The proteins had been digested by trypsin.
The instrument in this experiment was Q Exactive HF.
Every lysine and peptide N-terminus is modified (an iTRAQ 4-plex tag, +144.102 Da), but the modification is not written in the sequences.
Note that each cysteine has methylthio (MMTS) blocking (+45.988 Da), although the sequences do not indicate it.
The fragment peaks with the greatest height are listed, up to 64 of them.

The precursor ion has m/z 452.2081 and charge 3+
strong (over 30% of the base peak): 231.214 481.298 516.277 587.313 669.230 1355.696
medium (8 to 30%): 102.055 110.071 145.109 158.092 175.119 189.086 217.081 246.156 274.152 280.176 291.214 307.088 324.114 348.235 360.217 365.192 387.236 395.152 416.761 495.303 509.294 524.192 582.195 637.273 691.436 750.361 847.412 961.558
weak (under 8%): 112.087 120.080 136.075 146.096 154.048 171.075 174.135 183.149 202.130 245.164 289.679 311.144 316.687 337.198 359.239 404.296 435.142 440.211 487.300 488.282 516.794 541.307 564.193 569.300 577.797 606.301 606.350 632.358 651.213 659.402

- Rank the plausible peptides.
  ELEAVSEECR, secure

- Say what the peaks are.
  m/z 175.119: y1
m/z 324.114: y2
m/z 582.195: y4
m/z 669.230: y5
m/z 274.152: b1
m/z 387.236: b2
m/z 516.277: b3
m/z 587.313: b4
m/z 158.092: y1-NH3
m/z 307.088: y2-NH3
m/z 154.048: y2-NH3++
m/z 435.142: y3-H2O
m/z 564.193: y4-H2O
m/z 651.213: y5-H2O
m/z 569.300: b4-H2O
m/z 246.156: a1
m/z 359.239: a2
m/z 488.282: a3
m/z 189.086: int. SE-CO
m/z 217.081: int. SE
m/z 102.055: E immonium
m/z 112.087: R-NH3 immonium
m/z 145.109: tag ion

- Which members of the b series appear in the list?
  b1, b2, b3 and b4.

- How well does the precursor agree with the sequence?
  The deviation from the calculated m/z of 452.2082 is -0.1 ppm.

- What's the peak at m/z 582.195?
  The peak at m/z 582.195 comes from y4, that is, the last 4 residues (EECR), charge 1+.